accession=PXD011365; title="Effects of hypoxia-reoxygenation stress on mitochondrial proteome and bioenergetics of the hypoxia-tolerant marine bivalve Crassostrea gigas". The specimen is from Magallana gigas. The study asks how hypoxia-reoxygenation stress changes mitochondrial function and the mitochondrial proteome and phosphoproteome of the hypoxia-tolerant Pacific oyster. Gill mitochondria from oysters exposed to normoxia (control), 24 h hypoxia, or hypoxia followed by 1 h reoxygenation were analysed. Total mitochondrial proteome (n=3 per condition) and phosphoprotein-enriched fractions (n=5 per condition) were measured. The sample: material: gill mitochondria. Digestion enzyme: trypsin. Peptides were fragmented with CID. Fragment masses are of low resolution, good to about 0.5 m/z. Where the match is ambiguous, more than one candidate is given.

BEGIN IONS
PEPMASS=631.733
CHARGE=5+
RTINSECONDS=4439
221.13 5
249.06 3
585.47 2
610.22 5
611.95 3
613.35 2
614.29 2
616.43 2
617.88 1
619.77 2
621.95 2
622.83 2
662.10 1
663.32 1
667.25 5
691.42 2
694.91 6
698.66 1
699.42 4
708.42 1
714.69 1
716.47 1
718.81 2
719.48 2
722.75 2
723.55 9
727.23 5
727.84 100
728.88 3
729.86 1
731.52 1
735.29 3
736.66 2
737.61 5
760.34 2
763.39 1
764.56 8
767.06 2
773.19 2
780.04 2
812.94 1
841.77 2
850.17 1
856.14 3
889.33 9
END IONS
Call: TFNQVEVKPEMIGHYLGEFSITYKPVK 90%
PTMs: none
Monoisotopic mass: 3153.6209 Da
Backbone bonds with an ion: 3 of 26
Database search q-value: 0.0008
Precursor neutral mass: 3153.629 Da
Identified fragments: 735.29: y_6+; 249.06: b_2+; 737.61: b_13++; 221.13: a_2+